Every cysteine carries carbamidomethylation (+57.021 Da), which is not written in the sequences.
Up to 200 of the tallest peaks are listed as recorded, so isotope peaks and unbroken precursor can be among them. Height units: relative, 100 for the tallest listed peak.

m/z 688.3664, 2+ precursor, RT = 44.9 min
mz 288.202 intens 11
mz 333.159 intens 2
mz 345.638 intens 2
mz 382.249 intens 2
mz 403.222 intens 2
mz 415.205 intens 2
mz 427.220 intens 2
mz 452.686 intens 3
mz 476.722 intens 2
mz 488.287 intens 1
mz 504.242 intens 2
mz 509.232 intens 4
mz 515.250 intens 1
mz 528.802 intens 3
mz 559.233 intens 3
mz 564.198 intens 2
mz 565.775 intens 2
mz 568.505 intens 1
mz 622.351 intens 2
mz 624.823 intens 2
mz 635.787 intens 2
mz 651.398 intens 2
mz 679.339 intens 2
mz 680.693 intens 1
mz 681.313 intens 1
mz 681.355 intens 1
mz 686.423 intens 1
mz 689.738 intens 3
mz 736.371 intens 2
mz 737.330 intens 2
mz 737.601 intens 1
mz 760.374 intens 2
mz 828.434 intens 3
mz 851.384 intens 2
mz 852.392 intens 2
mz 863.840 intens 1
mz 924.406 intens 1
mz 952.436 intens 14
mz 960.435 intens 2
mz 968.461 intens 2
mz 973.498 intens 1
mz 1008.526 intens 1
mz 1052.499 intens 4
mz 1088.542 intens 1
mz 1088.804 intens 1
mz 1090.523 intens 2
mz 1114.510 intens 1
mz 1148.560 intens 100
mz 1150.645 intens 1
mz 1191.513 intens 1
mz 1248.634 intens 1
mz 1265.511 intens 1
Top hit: KVPVTN(deam)GFEDLR (99%)
PTMs: deamidation on N6
Theoretical neutral mass: 1374.7143 Da
Precursor error: +2.8 ppm
Explained intensity: 66%
Cleavages seen: 7 of 11
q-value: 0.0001
Protein: Vitamin K epoxide reductase family protein (SAMN05444388_101654, A0A1M5H157)
Species: Flavobacterium johnsoniae
Measured neutral mass: 1374.718 Da
Order not fixed by the main ion series: K1-V2, P3-V4, F8-E9, L11-R12
Peak annotations:
288.202,y2
679.339,y5
736.371,y6
851.384,y7
952.436,y8
476.722,y8²⁺
1148.560,y10
973.498,b9
515.250,y4-NH3
565.775,y10-H2O²⁺
622.351,b6-H2O
852.392,y7 M+1

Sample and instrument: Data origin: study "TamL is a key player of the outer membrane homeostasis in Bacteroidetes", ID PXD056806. The sample was sourced from Flavobacterium johnsoniae. Sample details: medium: CYE medium. Cleaved with trypsin. Measured on timsTOF Pro.